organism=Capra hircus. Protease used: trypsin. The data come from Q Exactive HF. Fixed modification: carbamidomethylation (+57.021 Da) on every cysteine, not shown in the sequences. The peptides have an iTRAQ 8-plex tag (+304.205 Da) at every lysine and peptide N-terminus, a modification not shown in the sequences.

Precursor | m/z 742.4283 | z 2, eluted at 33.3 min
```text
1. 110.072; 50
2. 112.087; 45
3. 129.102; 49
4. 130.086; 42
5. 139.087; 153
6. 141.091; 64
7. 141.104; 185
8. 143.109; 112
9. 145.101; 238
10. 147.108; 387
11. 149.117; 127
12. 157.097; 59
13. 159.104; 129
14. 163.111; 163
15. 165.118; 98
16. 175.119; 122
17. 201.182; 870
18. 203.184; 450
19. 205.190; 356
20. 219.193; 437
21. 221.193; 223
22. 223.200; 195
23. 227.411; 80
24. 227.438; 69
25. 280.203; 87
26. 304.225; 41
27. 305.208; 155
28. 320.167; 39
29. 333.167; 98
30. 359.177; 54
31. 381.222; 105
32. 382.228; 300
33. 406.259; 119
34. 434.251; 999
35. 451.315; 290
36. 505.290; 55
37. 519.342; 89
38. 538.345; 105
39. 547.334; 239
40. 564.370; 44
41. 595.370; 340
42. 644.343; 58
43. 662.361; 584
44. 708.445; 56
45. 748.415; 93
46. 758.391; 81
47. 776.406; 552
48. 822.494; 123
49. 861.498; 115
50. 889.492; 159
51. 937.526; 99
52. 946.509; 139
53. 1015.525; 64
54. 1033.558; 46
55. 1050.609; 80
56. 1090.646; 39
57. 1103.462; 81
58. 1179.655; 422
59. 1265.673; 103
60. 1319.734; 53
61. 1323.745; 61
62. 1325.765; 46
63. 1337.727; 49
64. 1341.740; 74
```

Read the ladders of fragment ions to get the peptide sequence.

With a charge of 2+, the precursor at m/z 742.4283 amounts to 1482.842 Da as a neutral molecule.

Here is the y series, read from the C-terminus and starting from water plus a proton (19.018):
y1 451.315: +432.297 = K(+304.21)
y2 538.345: +87.030 = S
y3 595.370: +57.025 = G
y4 708.445: +113.075 = L/I
y5 822.494: +114.049 = N
y6 937.526: +115.032 = perhaps D
y7 1050.609: +113.083 = L/I
Subtracting the last y ion from MH+: 433.24 = E with the terminal +304.21

The b ladder begins at 1.007 (a proton) and is read from the N-terminus:
b1 434.251: +433.244 = E with the terminal +304.21
b2 547.334: +113.083 = L/I
b3 662.361: +115.027 = perhaps D
b4 776.406: +114.045 = N
b5 889.492: +113.086 = L/I
b6 946.509: +57.017 = G
b7 1033.558: +87.049 = S
Between the last b ion and the whole peptide (MH+ - H2O): 432.28 = K(+304.21)

These singly charged ions give only part of the sequence: EL[115.027]NLGSK. L = Leu or Ile.

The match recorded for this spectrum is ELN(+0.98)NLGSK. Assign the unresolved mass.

115.027: N(+0.98), 115.027 by calculation
The peptide's calculated mass is 1482.850 Da.

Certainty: very high, 99%
Fragment ions:
ion	m/z
y(1)	451.315
y(2)	538.345
y(3)	595.370
y(4)	708.445
y(5)	822.494
y(6)	937.526
y(7)	1050.609
b(1)	434.251
b(2)	547.334
b(3)	662.361
b(4)	776.406
b(5)	889.492
b(6)	946.509
b(7)	1033.558
b(3)-H2O	644.343
b(4)-H2O	758.391
b(7)-H2O	1015.525
a(1)	406.259
a(2)	519.342
a(4)	748.415
a(5)	861.498
tag ion	305.208